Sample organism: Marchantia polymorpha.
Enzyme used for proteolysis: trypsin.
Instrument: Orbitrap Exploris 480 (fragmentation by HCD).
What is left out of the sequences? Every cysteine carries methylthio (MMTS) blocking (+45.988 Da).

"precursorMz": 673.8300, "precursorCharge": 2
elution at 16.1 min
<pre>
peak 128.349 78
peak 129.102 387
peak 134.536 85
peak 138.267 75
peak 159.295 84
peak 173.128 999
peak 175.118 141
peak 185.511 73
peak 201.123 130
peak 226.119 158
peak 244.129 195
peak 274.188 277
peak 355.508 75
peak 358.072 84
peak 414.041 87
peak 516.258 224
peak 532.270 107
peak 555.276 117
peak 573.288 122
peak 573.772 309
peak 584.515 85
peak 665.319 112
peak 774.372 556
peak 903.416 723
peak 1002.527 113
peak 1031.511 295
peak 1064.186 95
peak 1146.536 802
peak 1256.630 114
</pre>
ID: TVDKENQEEVR
Conf.: very high, 99%
Elemental formula: C54H91N17O23
Explained intensity: 76%
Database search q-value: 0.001
Protein: RAF-like serine/threonine-protein kinase PRAF (PRAF, A0A2R6XIK6)
Species: Marchantia polymorpha
Measured neutral mass: 1345.645 Da
Peptide ends: one end was not made by the enzyme
Order not shown by the fragments: T1-V2, N6-Q7
Peaks accounted for:
173.128,a2+
1146.536,y9+
903.416,y7+
774.372,y6+
573.772,y9++
1031.511,y8+
274.188,y2+
516.258,y8++
244.129,DK internal
175.118,y1+
201.123,b2+
573.288,b5+
555.276,b5-H2O+
665.319,p-NH3++
532.270,y4+